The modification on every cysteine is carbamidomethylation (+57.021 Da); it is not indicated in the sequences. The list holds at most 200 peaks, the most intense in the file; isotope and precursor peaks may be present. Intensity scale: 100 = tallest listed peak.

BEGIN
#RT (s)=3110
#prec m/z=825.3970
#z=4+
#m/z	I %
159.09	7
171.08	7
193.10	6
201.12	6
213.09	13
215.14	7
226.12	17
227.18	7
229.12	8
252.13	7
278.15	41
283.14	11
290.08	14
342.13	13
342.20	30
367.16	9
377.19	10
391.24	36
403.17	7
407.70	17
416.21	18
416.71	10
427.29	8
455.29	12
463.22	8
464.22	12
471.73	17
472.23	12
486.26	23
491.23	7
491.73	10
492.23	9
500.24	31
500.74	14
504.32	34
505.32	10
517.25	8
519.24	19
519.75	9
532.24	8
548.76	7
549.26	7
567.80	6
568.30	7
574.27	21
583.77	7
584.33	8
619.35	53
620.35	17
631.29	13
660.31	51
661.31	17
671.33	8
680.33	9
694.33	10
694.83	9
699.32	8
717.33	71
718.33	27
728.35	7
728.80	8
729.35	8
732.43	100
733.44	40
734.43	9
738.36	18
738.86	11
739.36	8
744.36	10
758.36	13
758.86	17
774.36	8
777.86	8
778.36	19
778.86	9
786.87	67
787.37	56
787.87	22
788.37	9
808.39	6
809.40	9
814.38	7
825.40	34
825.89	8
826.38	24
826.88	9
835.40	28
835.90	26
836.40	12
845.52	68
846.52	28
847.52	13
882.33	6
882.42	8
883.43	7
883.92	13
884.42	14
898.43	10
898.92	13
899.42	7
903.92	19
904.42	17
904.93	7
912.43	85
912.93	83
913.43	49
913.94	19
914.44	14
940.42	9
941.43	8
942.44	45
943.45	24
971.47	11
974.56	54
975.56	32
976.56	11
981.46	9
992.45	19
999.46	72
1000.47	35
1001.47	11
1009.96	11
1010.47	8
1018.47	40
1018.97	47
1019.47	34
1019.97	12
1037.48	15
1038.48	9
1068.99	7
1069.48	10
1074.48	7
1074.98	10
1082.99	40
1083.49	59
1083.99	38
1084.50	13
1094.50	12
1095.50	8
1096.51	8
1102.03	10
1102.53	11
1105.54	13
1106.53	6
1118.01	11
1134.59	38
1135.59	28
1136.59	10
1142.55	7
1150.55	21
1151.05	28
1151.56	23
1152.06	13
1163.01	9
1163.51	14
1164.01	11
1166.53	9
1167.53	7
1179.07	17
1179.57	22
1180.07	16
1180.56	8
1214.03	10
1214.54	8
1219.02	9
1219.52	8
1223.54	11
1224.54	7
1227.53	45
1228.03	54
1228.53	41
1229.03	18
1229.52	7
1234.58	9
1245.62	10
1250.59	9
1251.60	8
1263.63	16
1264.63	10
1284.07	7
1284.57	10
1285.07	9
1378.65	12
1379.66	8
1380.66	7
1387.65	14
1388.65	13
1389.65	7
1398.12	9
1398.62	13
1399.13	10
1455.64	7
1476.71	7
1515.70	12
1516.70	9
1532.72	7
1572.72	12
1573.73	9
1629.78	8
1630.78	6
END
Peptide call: GYRGPEGPQGPPGHQGPPGPDECEILDIIMK, confident, 99%
Modified residues: only the fixed ones; Intensity explained: 85%; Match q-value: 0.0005; Protein match: Collagen alpha-1(VI) chain (COL6A1, P12109); Position in protein: 572-602
Peaks accounted for: 193.10 a2, 201.12 int LD-CO, 213.09 int PD, 226.12 int PQ, 227.18 int IL, 229.12 int LD, 252.13 int GPP, 278.15 y2, 283.14 int GPQ, 290.08 int EC, 342.13 int PDE, 342.20 int ILD, 367.16 int PGPD, 377.19 b3, 391.24 y3, 403.17 int CEI, 407.70 b8²⁺, 455.29 int ILDI, 463.22 b14³⁺, 464.22 int PPGPD, 471.73 b9²⁺, 472.23 b9²⁺ isotope, 491.23 b10-H2O²⁺, 491.73 b10-NH3²⁺, 492.23 b10-NH3²⁺ isotope, 500.24 b10²⁺, 500.74 b10²⁺ isotope, 504.32 y4, 505.32 y4 isotope, 517.25 int PPGHQ, 548.76 b11²⁺, 549.26 b11²⁺ isotope, 567.80 y9²⁺, 568.30 y9²⁺ isotope, 574.27 int PPGHQG, 619.35 y5, 620.35 y5 isotope, 660.31 b6, 661.31 b6 isotope, 694.33 b14²⁺, 694.83 b14²⁺ isotope, 699.32 b7-H2O, 717.33 b7, 718.33 b7 isotope, 729.35 y12-H2O²⁺, 732.43 y6, 733.44 y6 isotope, 734.43 y6 2nd isotope, 738.36 y12²⁺, 738.86 y12²⁺ isotope, 739.36 y12²⁺ 2nd isotope, 758.36 b15²⁺, 758.86 b15²⁺ isotope, 777.86 b16-H2O²⁺, 778.36 b16-NH3²⁺, 778.86 b16-NH3²⁺ isotope, 786.87 b16²⁺, 787.37 b16²⁺ isotope, 787.87 b16²⁺ 2nd isotope, 788.37 b16²⁺ 3rd isotope, 814.38 b8, 835.40 b17²⁺, 835.90 b17²⁺ isotope, 836.40 b17²⁺ 2nd isotope, 845.52 y7, 846.52 y7 isotope, 847.52 y7 2nd isotope, 883.92 b18²⁺, 884.42 b18²⁺ isotope, 903.92 b19-NH3²⁺, 904.42 b19-NH3²⁺ isotope, 904.93 b19-NH3²⁺ 2nd isotope, 912.43 b19²⁺, 912.93 b19²⁺ isotope, 913.43 b19²⁺ 2nd isotope, 913.94 b19²⁺ 3rd isotope, 914.44 a9, 942.44 b9, 943.45 b9 isotope, 971.47 a10, 974.56 y8, 975.56 y8 isotope, 976.56 y8 2nd isotope, 981.46 b10-H2O, 999.46 b10, 1000.47 b10 isotope, 1001.47 b10 2nd isotope, 1009.96 b21-NH3²⁺, 1010.47 b21-NH3²⁺ isotope, 1018.47 b21²⁺, 1018.97 b21²⁺ isotope, 1019.47 b21²⁺ 2nd isotope, 1019.97 b21²⁺ 3rd isotope, 1074.48 b22-NH3²⁺, 1074.98 b22-NH3²⁺ isotope, 1082.99 b22²⁺, 1083.49 b22²⁺ isotope, 1083.99 b22²⁺ 2nd isotope, 1084.50 b22²⁺ 3rd isotope, 1096.51 b11, 1102.03 y20²⁺, 1102.53 y20²⁺ isotope, 1134.59 y9, 1135.59 y9 isotope, 1136.59 y9 2nd isotope, 1150.55 y21²⁺, 1151.05 y21²⁺ isotope, 1151.56 y21²⁺ 2nd isotope, 1152.06 y21²⁺ 3rd isotope, 1163.01 b23²⁺, 1163.51 b23²⁺ isotope, 1164.01 b23²⁺ 2nd isotope, 1179.07 y22²⁺, 1179.57 y22²⁺ isotope, 1180.07 y22²⁺ 2nd isotope, 1180.56 y22²⁺ 3rd isotope, 1219.02 b24-NH3²⁺, 1219.52 b24-NH3²⁺ isotope, 1227.53 b24²⁺, 1228.03 b24²⁺ isotope, 1228.53 b24²⁺ 2nd isotope, 1229.03 b24²⁺ 3rd isotope, 1234.58 y23-NH3²⁺, 1245.62 y10-H2O, 1250.59 b13, 1251.60 b13 isotope, 1263.63 y10, 1264.63 y10 isotope, 1284.07 b25²⁺, 1284.57 b25²⁺ isotope, 1285.07 b25²⁺ 2nd isotope, 1378.65 y11, 1379.66 y11 isotope, 1380.66 y11 2nd isotope, 1387.65 b14, 1388.65 b14 isotope, 1389.65 b14 2nd isotope, 1398.12 b27²⁺, 1398.62 b27²⁺ isotope, 1399.13 b27²⁺ 2nd isotope, 1515.70 b15, 1516.70 b15 isotope, 1532.72 y13, 1572.72 b16, 1573.73 b16 isotope, 1629.78 y14, 1630.78 y14 isotope

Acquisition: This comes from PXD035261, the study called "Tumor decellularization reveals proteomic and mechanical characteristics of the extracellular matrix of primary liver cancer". The biological material was derived from Homo sapiens. The study characterizes the extracellular matrix of primary liver cancers (hepatocellular carcinoma and cholangiocarcinoma) by decellularizing tumor and adjacent liver tissue and profiling the matrix proteome, alongside mechanical testing. Tumor and adjacent non-tumor matrix scaffolds from patients were analyzed by label-free proteomics, some with repeat injections. Digestion protease: trypsin. How were the spectra acquired? On Orbitrap Fusion Lumos, using HCD.